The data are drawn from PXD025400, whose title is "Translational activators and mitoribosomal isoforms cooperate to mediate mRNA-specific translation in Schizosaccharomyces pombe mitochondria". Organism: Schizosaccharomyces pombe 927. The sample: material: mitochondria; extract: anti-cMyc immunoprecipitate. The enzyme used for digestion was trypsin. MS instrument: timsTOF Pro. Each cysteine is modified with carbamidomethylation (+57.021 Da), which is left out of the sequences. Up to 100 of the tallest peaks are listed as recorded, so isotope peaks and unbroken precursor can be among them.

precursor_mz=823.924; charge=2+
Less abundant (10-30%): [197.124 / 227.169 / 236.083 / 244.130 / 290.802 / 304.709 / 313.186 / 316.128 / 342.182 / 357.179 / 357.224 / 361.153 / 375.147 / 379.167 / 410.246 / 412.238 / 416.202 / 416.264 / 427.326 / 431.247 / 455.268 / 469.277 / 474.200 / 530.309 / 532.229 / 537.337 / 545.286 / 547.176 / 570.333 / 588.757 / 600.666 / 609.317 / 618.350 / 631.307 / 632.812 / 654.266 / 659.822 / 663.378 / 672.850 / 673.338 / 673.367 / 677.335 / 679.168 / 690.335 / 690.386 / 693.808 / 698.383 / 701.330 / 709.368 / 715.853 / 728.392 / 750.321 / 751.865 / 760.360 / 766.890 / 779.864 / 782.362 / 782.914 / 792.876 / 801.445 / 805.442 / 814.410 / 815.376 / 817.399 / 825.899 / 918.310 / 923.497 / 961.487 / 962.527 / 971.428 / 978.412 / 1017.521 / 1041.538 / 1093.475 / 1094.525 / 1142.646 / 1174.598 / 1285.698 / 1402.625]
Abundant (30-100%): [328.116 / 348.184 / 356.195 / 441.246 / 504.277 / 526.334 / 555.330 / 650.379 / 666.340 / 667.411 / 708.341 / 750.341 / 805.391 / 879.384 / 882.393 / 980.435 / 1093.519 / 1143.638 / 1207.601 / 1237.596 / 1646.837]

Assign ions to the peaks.
y3 348.184
y5 504.277
y7 750.341
y8 879.384
y9 980.435
y10 1093.519
b3 313.186
b4 441.246
b6 667.411
y13-H2O 2+ 715.853
b6-NH3 650.379
p 1646.837
int NQLL 469.277
y10 iso1 1094.525

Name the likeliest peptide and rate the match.
1. VVNQLLTEMDGVNSK - almost certain

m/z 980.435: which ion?
m/z 980.435 is labelled y9, which refers to the last 9 residues (TEMDGVNSK), charge 1+.

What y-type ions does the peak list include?
y3, y5, y7, y8, y9 and y10.

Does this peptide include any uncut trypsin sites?
Zero.